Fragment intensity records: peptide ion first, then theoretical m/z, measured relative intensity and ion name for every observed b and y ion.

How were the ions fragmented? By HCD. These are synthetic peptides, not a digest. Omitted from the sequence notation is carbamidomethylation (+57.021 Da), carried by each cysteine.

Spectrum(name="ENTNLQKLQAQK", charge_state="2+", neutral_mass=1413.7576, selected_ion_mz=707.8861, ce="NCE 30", data={147.11: (53, "y_1"), 275.17: (34, "y_2"), 345.14: (59, "b_3"), 346.21: (84, "y_3"), 471.26: (7, "b_8++"), 474.27: (77, "y_4"), 535.82: (27, "y_9++"), 587.35: (100, "y_5"), 643.36: (11, "y_11++"), 715.45: (5, "y_6"), 828.42: (9, "b_7"), 941.51: (22, "b_8"), 1069.56: (9, "b_9"), 1070.63: (43, "y_9"), 1140.60: (6, "b_10"), 1268.66: (4, "b_11")})

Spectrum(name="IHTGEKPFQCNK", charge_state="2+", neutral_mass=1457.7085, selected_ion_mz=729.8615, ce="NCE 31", data={147.11: (5, "y_1"), 251.15: (100, "b_2"), 261.16: (10, "y_2"), 352.20: (21, "b_3"), 421.19: (14, "y_3"), 538.26: (8, "b_5"), 549.24: (7, "y_4"), 599.79: (3, "b_10++"), 604.79: (17, "y_10++"), 656.81: (6, "b_11++"), 666.36: (16, "b_6"), 673.32: (38, "y_11++"), 793.37: (46, "y_6"), 921.46: (13, "y_7"), 1038.54: (6, "b_9"), 1050.50: (5, "y_8"), 1107.53: (25, "y_9"), 1208.57: (65, "y_10")})

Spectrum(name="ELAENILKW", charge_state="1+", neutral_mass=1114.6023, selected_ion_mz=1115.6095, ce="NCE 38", data={205.10: (6, "y_1"), 243.13: (100, "b_2"), 314.17: (69, "b_3"), 333.19: (62, "y_2"), 443.21: (38, "b_4"), 446.28: (6, "y_3"), 557.26: (56, "b_5"), 670.34: (26, "b_6")})

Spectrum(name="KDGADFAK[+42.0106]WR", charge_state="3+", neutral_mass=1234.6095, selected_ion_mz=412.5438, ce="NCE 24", data={175.12: (10, "y_1"), 181.10: (2, "y_2++"), 244.13: (4, "b_2"), 266.16: (13, "y_3++"), 301.67: (8, "y_4++"), 361.20: (57, "y_2"), 372.19: (4, "b_4"), 375.21: (4, "y_5++"), 487.21: (50, "b_5"), 531.30: (100, "y_3"), 602.34: (43, "y_4"), 634.28: (46, "b_6"), 705.32: (8, "b_7"), 749.41: (3, "y_5"), 875.43: (3, "b_8")})

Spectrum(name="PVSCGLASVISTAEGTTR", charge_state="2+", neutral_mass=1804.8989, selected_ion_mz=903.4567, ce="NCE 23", data={614.30: (33, "b_6"), 685.33: (67, "b_7"), 805.40: (33, "y_16++"), 822.40: (100, "y_8"), 935.48: (100, "y_9"), 984.52: (33, "b_10"), 1121.58: (67, "y_11"), 1192.62: (67, "y_12")})